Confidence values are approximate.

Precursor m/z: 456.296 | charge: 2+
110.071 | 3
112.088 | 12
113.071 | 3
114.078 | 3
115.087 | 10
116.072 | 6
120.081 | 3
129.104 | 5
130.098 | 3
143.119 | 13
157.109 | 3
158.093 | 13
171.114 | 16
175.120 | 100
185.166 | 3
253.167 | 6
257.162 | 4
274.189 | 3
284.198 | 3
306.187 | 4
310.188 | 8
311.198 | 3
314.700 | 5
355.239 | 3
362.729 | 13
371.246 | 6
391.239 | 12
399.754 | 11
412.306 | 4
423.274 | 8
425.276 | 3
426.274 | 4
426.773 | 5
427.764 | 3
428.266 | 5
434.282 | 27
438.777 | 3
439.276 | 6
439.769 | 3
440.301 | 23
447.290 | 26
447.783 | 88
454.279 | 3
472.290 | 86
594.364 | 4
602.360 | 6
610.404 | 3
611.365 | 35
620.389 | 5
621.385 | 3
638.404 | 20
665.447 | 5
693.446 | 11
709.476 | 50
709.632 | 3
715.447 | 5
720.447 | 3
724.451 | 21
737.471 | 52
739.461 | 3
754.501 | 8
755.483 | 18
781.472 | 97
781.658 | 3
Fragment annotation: 112.088 immonium R-NH3 | 143.119 a2 | 157.109 y1-H2O | 158.093 y1-NH3 | 171.114 b2 | 175.120 y1 | 257.162 y2-NH3 | 274.189 y2 | 284.198 b3 | 306.187 y5-NH3 2+ | 314.700 y5 2+ | 362.729 y6-NH3 2+ | 371.246 y6 2+ | 391.239 y7-NH3 2+ | 399.754 y7 2+ | 412.306 a4 | 423.274 b4-NH3 | 440.301 b4 | 447.290 precursor-H2O 2+ | 447.783 precursor-NH3 2+ | 454.279 y4-H2O | 472.290 y4 | 610.404 a6 | 611.365 y5-NH3 | 620.389 b6-H2O | 638.404 b6 | 709.476 a7 | 720.447 b7-NH3 | 724.451 y6-NH3 | 737.471 b7 | 781.472 y7-NH3
Potential peptides: {"LGIRPTVR": 0.99}
Molecular formula: C40H74N14O10
Theoretical neutral mass: 910.5712 Da
Matched intensity: 80%
Backbone bonds with an ion: 6 of 7
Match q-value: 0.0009
Protein: Large ribosomal subunit protein uL2 (rplB, A0A8S0WLR4)
Observed mass: 910.577 Da
Specificity: one end was not made by the enzyme

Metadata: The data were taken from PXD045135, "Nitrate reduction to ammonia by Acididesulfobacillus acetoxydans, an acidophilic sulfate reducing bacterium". Derived from Acididesulfobacillus acetoxydans. Sample conditions: strain: DSM 29876; material: cells; medium: anoxic basal medium with glycerol and yeast extract; time: mid-exponential phase; treatment: sulfate as electron acceptor (20 mM sulfate). Peptides were produced with trypsin as the protease. The peptide ions were fragmented by HCD; the mass spectrometer was Orbitrap Exploris 480.